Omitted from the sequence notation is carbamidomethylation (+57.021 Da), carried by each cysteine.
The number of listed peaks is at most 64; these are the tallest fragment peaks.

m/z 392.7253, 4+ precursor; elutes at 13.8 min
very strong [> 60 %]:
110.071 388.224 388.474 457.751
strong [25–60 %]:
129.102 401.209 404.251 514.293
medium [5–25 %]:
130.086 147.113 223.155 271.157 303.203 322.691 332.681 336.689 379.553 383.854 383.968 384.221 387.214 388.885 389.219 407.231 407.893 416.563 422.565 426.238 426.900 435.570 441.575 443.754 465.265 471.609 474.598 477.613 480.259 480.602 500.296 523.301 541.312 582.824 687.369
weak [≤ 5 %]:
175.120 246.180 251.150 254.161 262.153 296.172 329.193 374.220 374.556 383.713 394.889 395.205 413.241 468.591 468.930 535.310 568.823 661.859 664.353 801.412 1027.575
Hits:
- HLRQHEIIHTGVK (prob. 0.99)
Mods: none
Formula: C69H114N24O18
Calculated mass: 1566.8743 Da
Error: -1.4 ppm
Share of listed intensity explained: 72%
Bond coverage: 11 of 12
Precursor neutral mass: 1566.872 Da
Stretches of unproven order: R3-Q4
Assignments: H immonium (110.071); y1-18 (129.102); y1-17 (130.086); y1 (147.113); a2 (223.155); y2 (246.180); b2 (251.150); y5-18^2 (262.153); y5^2 (271.157); y3 (303.203); b5^2 (336.689); precursor-18^4 (388.224); precursor-17^4 (388.474); b9^3 (388.885); b9^3 isotope (389.219); internal HTGV (395.205); b6^2 (401.209); y4 (404.251); b10^3 (422.565); b11^3 (441.575); b7^2 (457.751); b12^3 (474.598); y12^3 (477.613); b8^2 (514.293); y5-18 (523.301); b4 (535.310); y5 (541.312); b9^2 (582.824); b11^2 (661.859); b6 (801.412); b8 (1027.575)

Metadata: Tandem mass spectra were obtained by HCD. Source: synthetic peptides.